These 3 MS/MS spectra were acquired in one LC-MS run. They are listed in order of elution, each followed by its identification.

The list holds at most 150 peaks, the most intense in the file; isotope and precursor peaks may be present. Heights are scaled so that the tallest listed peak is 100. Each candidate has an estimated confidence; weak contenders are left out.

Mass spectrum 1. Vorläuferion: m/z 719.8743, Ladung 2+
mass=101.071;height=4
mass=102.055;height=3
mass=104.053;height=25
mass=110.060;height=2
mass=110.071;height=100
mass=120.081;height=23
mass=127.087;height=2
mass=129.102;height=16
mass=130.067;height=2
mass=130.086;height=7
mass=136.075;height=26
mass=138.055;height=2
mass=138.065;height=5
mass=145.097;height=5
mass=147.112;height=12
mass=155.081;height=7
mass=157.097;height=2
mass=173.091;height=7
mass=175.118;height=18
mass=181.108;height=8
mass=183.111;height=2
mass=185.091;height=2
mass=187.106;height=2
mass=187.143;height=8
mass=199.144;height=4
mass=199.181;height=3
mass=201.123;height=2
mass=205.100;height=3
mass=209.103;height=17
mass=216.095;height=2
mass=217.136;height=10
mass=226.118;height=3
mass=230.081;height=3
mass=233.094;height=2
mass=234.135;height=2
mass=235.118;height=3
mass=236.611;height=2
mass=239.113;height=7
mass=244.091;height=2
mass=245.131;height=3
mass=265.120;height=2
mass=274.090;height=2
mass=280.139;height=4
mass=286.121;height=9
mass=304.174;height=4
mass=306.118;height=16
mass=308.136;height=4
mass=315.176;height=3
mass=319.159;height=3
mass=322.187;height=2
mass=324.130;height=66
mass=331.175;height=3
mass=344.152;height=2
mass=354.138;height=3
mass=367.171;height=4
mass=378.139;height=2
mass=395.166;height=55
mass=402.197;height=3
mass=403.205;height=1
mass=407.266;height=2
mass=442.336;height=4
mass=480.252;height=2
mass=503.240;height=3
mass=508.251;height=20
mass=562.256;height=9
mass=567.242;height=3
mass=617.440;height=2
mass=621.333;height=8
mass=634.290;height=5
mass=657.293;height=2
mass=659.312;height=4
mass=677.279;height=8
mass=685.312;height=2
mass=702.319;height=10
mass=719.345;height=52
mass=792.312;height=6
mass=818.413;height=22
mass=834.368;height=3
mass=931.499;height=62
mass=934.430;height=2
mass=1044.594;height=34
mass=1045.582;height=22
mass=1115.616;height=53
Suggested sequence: DAHAIIVPGGFGER
Probability: 90%
What each peak is: y1+ at 175.118, y8+ at 818.413, y11+ at 1115.616, b3+ at 324.130, b4+ at 395.166, b5+ at 508.251, b6+ at 621.333, b10+ at 931.499, y3-NH3+ at 344.152, y7-NH3+ at 702.319, b3-H2O+ at 306.118, a4+ at 367.171, a5+ at 480.252, int. PG-CO at 127.087, int. PG at 155.081, int. AH-CO at 181.108, int. AH at 209.103, int. AHA at 280.139, int. HAI at 322.187, E immonium at 102.055, H immonium at 110.071, F immonium at 120.081

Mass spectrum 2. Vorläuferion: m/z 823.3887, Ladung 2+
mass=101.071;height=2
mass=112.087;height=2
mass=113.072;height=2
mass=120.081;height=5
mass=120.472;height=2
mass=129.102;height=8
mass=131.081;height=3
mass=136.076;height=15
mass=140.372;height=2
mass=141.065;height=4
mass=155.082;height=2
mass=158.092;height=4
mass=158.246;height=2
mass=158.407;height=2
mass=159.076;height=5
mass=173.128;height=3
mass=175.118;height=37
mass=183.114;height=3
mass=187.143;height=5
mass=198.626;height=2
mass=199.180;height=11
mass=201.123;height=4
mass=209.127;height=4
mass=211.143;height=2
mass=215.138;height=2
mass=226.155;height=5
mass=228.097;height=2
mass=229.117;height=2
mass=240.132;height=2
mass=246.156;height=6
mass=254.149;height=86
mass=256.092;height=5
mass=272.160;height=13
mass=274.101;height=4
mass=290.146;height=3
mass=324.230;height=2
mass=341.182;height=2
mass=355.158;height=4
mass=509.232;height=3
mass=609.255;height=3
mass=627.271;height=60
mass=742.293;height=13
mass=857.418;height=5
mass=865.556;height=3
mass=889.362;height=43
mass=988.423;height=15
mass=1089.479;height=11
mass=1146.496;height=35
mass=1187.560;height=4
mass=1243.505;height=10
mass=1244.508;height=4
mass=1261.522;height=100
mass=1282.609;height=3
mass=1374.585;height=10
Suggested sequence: GTLLDGTVFDSSYDR
Probability: 99%
What each peak is: y1+ at 175.118, y2+ at 290.146, y5+ at 627.271, y6+ at 742.293, y7+ at 889.362, y8+ at 988.423, y9+ at 1089.479, y10+ at 1146.496, y11+ at 1261.522, y12+ at 1374.585, b2+ at 159.076, b3+ at 272.160, y1-NH3+ at 158.092, y5-H2O+ at 609.255, y11-H2O+ at 1243.505, b2-H2O+ at 141.065, b3-H2O+ at 254.149, a2+ at 131.081, int. TV-CO at 173.128, int. TV-H2O at 183.114, int. TL-CO at 187.143, int. TV at 201.123, int. TL at 215.138, int. LD at 229.117, int. DGT-H2O at 256.092, int. DGT at 274.101, R-NH3 immonium at 112.087, F immonium at 120.081, Y immonium at 136.076, y11-H2O+ iso1 at 1244.508

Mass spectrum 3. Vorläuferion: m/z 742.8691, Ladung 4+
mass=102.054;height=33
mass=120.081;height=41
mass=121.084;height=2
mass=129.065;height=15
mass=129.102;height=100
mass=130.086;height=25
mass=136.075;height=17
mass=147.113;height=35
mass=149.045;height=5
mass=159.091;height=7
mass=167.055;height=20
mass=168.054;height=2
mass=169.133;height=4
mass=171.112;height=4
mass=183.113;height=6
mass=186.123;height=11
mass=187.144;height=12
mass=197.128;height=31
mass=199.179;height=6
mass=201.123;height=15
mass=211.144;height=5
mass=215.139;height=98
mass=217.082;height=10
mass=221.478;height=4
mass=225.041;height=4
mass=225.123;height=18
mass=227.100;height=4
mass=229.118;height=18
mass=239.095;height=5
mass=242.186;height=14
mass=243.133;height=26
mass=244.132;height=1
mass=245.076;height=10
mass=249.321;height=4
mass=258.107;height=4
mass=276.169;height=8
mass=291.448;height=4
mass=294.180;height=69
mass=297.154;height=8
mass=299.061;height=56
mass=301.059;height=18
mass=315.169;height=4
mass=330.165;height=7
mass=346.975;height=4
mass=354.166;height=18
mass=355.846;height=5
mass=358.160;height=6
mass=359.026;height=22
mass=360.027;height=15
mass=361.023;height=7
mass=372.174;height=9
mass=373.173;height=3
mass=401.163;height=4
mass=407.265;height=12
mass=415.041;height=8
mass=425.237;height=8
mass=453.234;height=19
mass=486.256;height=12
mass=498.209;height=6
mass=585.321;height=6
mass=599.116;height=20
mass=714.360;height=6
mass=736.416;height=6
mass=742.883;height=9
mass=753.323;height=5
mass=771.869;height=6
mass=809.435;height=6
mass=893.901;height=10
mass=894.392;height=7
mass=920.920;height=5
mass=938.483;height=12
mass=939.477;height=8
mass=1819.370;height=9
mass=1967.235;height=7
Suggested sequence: EIEVLKDELIDEGKEEM(+15.99)TDSEIIFK
Probability: 90%
What each peak is: y1+ at 147.113, y2+ at 294.180, y3+ at 407.265, y6+ at 736.416, y13++ at 771.869, y15++ at 893.901, b2+ at 243.133, b3+ at 372.174, y1-H2O+ at 129.102, y1-NH3+ at 130.086, y2-H2O+ at 276.169, b2-H2O+ at 225.123, b3-H2O+ at 354.166, b4-H2O+ at 453.234, b7-H2O+ at 809.435, b8-H2O+ at 938.483, a1+ at 102.054, a2+ at 215.139, int. GK at 186.123, int. EV-CO at 201.123, int. TD at 217.082, int. EV at 229.118, int. LK at 242.186, int. DE at 245.076, int. SEI at 330.165, int. DEL at 358.160, int. KDE at 373.173, int. LKDE at 486.256, F immonium at 120.081, F immonium iso1 at 121.084

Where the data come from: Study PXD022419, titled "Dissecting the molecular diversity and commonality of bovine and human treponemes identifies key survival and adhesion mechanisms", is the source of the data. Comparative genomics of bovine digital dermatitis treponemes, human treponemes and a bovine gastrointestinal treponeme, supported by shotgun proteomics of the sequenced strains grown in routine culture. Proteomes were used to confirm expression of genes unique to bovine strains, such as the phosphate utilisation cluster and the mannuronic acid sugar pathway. Conditions of this sample: material: cell pellet. Proteolysis: trypsin. Tandem mass spectra were obtained on Q Exactive.